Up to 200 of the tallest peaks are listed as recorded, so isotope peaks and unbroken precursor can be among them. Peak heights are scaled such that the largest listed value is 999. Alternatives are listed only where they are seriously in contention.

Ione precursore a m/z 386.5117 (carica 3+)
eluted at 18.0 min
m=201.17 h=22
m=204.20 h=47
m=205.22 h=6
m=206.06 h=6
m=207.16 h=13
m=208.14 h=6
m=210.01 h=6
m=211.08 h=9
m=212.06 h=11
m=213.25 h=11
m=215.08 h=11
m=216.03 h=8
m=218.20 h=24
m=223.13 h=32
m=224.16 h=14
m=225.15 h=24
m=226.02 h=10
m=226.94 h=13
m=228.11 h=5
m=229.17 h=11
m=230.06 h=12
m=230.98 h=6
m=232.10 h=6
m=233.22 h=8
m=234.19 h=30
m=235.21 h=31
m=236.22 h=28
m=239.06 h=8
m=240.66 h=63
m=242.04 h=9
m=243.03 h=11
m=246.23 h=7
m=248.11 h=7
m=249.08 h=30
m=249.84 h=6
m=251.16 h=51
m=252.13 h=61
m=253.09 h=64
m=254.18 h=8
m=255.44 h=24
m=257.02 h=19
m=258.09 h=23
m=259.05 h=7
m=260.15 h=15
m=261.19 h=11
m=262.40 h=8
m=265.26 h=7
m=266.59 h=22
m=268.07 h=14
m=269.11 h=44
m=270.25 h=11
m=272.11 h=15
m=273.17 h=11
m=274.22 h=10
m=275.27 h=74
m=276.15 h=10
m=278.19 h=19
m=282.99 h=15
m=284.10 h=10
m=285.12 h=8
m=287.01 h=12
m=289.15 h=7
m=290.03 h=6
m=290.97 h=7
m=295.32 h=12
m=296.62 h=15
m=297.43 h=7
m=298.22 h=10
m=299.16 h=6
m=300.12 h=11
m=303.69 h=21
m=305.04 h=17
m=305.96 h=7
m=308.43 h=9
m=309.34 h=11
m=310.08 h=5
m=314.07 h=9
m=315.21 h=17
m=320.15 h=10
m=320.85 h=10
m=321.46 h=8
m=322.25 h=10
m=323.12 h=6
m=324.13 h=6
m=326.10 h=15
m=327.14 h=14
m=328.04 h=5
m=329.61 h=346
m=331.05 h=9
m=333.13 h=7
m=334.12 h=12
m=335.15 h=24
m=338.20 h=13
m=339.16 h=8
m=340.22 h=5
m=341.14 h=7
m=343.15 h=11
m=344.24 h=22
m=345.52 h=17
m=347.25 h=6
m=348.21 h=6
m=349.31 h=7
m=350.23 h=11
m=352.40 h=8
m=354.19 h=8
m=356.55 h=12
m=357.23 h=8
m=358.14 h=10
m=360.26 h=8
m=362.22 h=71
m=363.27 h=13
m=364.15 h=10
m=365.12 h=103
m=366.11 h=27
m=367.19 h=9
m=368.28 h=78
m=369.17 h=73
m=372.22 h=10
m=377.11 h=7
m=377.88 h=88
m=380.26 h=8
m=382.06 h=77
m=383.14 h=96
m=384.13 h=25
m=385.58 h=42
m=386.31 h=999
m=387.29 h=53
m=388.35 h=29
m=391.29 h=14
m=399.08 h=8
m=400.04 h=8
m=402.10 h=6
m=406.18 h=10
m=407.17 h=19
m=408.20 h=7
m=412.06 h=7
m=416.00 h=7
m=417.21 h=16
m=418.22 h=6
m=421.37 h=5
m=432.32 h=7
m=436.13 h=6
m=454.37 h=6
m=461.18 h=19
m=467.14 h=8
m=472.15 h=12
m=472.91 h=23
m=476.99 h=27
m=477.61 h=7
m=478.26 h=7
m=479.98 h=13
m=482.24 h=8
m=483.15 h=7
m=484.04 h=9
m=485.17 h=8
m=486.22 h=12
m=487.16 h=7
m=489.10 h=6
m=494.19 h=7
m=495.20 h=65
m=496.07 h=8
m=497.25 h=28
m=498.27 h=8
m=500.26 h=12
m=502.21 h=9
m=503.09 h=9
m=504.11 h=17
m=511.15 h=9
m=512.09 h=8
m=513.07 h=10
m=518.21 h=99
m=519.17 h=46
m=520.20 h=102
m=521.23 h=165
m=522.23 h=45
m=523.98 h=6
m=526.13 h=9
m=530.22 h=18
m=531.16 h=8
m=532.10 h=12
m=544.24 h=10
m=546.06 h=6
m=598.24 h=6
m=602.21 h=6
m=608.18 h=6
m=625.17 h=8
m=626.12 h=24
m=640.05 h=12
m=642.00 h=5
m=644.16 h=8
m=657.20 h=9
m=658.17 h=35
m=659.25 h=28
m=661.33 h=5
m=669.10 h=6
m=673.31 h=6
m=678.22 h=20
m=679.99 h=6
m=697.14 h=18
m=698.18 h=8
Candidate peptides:
1. HMNPC[Carbamidomethyl]GVGTGK | 0.99
Modified residues: carbamidomethylation on C5 | Molecular formula: C46H76N16O15S2 | Monoisotopic mass: 1156.5117 Da | Precursor mass error: +1.3 ppm | Explained intensity: 12% | Organism: Bacillus subtilis | Residues the ladder does not order: H1-M2, G6-V7, G8-T9, G10-K11
Ions assigned:
365.12 b3-H2O
518.21 y6
383.14 b3
362.22 y4
240.66 b4^2+
204.20 y2
519.17 y6 M+1
269.11 b2
384.13 b3 M+1
363.27 y4 M+1

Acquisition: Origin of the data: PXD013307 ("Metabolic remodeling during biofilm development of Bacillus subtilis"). The sample derives from Bacillus subtilis subsp. subtilis NCIB 3610 = ATCC 6051 = DSM 10. Conditions of this sample: strain: NCIB 3610; material: pellicle biofilm cells; time: 28 h. Digestion of the proteins employed trypsin. Fragmentation | HCD. Fragment masses are of low resolution, good to about 0.5 m/z.